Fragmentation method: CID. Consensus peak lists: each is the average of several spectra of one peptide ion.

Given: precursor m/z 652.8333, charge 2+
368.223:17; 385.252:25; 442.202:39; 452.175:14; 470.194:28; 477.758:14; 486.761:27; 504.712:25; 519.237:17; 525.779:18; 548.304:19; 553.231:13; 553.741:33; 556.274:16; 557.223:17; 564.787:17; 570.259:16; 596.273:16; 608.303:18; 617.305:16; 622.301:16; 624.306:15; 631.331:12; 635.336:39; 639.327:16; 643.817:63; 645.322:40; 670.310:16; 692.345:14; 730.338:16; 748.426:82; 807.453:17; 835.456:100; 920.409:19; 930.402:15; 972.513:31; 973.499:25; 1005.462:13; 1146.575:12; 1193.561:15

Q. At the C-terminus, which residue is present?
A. Arginine, R.

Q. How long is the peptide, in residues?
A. Peptide length = 12 residues.

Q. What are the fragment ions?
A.
ion	m/z
y_3 +PIR	385.25
y_4 +Y	548.30
y_5 +S	635.34
y_6 +L	748.43
y_7 +S	835.46
y_8 +H	972.51
y_8^2+	486.76
y_10 +SS	1146.58
y_11^2+ +S	617.31
b_5	470.19
b_6 +S	557.22
b_7 +L	670.31
b_9 +SY	920.41
y_3-17	368.22
y_8-18^2+	477.76
y_10-18^2+	564.79
y_11-18^2+	608.30
a_5	442.20
precursor-18^2+	643.82

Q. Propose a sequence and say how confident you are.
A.
1) ASSSHSLSYPIR (99%)

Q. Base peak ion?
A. Ion y_7 is the peak at m/z 835.456: the last 7 residues (SLSYPIR), charge 1+.